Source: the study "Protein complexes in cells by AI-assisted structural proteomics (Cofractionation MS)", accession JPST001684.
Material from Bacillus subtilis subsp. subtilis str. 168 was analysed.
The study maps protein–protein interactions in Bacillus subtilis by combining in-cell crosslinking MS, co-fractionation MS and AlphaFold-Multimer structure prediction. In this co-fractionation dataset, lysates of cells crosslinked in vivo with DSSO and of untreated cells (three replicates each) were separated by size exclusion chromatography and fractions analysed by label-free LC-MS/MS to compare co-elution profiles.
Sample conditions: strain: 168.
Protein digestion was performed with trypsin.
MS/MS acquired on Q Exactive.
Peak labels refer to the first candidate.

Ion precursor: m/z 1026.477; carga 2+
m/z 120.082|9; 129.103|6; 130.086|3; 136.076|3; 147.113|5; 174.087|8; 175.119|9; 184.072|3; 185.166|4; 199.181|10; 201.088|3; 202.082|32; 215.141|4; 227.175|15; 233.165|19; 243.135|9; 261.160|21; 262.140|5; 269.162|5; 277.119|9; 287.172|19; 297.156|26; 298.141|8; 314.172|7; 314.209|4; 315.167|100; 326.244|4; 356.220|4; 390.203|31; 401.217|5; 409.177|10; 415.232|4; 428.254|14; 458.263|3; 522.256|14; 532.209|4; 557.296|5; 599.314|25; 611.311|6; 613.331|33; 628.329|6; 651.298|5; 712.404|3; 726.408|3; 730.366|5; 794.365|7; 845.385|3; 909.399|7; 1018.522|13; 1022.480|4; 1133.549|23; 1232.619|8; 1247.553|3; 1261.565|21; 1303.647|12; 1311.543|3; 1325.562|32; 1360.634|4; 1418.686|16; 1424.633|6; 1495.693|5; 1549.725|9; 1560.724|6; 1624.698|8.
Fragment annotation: 129.103 = y1-H2O | 130.086 = y1-NH3 | 147.113 = y1 | 174.087 = a2 | 184.072 = b2-H2O | 199.181 = int(LI-CO) | 201.088 = int(EA) | 202.082 = b2 | 215.141 = int(IE-CO) | 227.175 = int(LI) | 243.135 = int(IE) | 262.140 = y2 | 287.172 = a3 | 297.156 = b3-H2O | 298.141 = b3-NH3 | 314.172 = int(IEA) | 314.209 = int(SLI) | 315.167 = b3 | 356.220 = int(LIE) | 409.177 = y3 | 428.254 = b4 | 458.263 = y4-CH4SO | 522.256 = y4 | 532.209 = int(C[+71.0371]ELD) | 557.296 = b5 | 611.311 = b6-NH3 | 628.329 = b6 | 651.298 = y5 | 730.366 = y6-CH4SO | 794.365 = y6 | 845.385 = y7-CH4SO | 909.399 = y7 | 1022.480 = y8 | 1261.565 = y10-CH4SO | 1325.562 = y10 | 1360.634 = y11-CH4SO | 1424.633 = y11 | 1495.693 = y12 | 1624.698 = y13
Possible sequences:
1. NSLIEAVC[+71.0371]ELDE[+14.0157]ELM[+15.9949]DK (speculative, 35%)
Measured neutral mass: 2050.939 Da